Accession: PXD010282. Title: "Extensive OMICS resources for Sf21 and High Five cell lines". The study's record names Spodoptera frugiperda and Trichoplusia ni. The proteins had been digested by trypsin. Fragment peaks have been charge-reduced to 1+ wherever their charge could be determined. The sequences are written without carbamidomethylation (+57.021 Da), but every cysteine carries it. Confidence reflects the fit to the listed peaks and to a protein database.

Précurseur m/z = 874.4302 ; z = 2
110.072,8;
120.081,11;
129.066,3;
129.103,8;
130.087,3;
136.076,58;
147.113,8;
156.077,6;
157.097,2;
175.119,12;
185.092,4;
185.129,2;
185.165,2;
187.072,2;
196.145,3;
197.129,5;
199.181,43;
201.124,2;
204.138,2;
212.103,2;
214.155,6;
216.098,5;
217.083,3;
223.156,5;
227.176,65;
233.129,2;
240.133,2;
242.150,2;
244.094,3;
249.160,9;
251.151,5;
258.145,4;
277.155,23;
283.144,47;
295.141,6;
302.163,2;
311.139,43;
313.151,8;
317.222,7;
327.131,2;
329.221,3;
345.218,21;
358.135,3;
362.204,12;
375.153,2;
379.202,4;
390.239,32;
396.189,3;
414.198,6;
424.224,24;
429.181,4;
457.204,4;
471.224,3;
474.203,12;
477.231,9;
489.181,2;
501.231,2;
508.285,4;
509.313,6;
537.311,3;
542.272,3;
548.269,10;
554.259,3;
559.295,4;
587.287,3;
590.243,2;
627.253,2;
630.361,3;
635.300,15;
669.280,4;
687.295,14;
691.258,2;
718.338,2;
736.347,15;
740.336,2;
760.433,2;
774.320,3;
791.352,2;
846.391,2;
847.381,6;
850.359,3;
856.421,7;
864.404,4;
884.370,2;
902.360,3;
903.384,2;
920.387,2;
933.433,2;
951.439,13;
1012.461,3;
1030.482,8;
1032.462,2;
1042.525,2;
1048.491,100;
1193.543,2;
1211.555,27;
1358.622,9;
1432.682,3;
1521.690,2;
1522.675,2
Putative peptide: ILYFYPSQTSADSQK
Confidence in the match: 99%
PTMs: none | Chemical formula: C80H118N18O26 | Calculated monoisotopic mass: 1746.8465 Da | Precursor error: -0.4 ppm | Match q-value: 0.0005 | Order not shown by the fragments: S13-Q14
Peak annotations:
y1: 147.113
y3: 362.204
y4: 477.231
y5: 548.269
y6: 635.300
y7: 736.347
y8: 864.404
y9: 951.439
y10: 1048.491
y11: 1211.555
y12: 1358.622
y13: 1521.690
b2: 227.176
b3: 390.239
b4: 537.311
y1-H2O: 129.103
y1-NH3: 130.087
y2-NH3: 258.145
y7-H2O: 718.338
y8-H2O: 846.391
y8-NH3: 847.381
y9-H2O: 933.433
y10-H2O: 1030.482
y11-H2O: 1193.543
a2: 199.181
a4: 509.313
int(PS-CO): 157.097
int(PS): 185.092
int(AD): 187.072
int(SQ): 216.098
int(LY-CO): 249.160
int(LY): 277.155
int(YF-CO): 283.144
int(PSQ-H2O): 295.141
int(YF): 311.139
int(PSQ): 313.151
int(TSAD): 375.153
int(PSQT): 414.198
int(LYF): 424.224
int(YFY): 474.203
int(PSQTS): 501.231
int(LYFY): 587.287
imm. F: 120.081
imm. Y: 136.076